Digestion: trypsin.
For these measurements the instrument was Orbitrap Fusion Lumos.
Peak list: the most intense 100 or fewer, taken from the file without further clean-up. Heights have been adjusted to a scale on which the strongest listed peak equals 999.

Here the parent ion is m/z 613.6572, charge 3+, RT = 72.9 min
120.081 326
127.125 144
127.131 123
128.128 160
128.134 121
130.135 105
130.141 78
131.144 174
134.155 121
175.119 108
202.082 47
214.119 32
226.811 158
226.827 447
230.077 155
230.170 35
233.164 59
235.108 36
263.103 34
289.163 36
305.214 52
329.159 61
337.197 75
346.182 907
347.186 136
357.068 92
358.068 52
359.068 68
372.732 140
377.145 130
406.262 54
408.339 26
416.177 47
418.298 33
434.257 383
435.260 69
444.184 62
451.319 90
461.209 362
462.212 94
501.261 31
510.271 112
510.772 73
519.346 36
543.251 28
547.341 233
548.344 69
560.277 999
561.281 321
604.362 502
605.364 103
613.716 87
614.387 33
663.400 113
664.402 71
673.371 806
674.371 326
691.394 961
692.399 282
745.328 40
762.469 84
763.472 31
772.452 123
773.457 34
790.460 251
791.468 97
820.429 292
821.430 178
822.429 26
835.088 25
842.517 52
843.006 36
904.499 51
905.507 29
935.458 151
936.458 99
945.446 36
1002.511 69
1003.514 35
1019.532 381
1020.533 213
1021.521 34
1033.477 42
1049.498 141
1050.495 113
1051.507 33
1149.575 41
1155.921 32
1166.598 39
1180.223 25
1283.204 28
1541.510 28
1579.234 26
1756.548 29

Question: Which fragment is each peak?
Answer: {"175.12": "y1", "289.16": "y2", "346.18": "y3", "461.21": "y4", "560.28": "y5", "820.43": "y7", "935.46": "y8", "1049.50": "y9", "434.26": "b1", "547.34": "b2", "604.36": "b3", "691.39": "b4", "790.46": "b5", "904.50": "b6", "1019.53": "b7", "1166.60": "b8", "329.16": "y3-NH3", "444.18": "y4-NH3", "543.25": "y5-NH3", "772.45": "b5-H2O", "1002.51": "b7-NH3", "1149.58": "b8-NH3", "406.26": "a1", "519.35": "a2", "663.40": "a4", "762.47": "a5", "202.08": "ND-CO internal", "214.12": "VN internal", "230.08": "ND internal", "235.11": "DF-CO internal", "263.10": "DF internal", "377.15": "NDF internal", "416.18": "SVND internal", "120.08": "imm F", "305.21": "whole tag", "127.13": "tag reporter", "127.13": "tag reporter", "128.13": "tag reporter", "128.13": "tag reporter", "130.14": "tag reporter", "130.14": "tag reporter", "131.14": "tag reporter", "134.16": "tag reporter", "347.19": "y3 M+1", "435.26": "b1 M+1", "462.21": "y4 M+1", "548.34": "b2 M+1", "561.28": "y5 M+1", "605.36": "b3 M+1", "664.40": "a4 M+1", "692.40": "b4 M+1", "763.47": "a5 M+1", "773.46": "b5-H2O M+1", "791.47": "b5 M+1", "821.43": "y7 M+1", "822.43": "y7 M+2", "905.51": "b6 M+1", "936.46": "y8 M+1", "1003.51": "b7-NH3 M+1", "1020.53": "b7 M+1", "1050.50": "y9 M+1", "1051.51": "y9 M+2"}

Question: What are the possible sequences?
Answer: [TMTpro]-ELGSVNDFIVDGNR
Estimated confidence: 0.99

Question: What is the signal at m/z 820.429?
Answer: m/z 820.429 is due to y7, that is, the last 7 residues (FIVDGNR), charge 1+.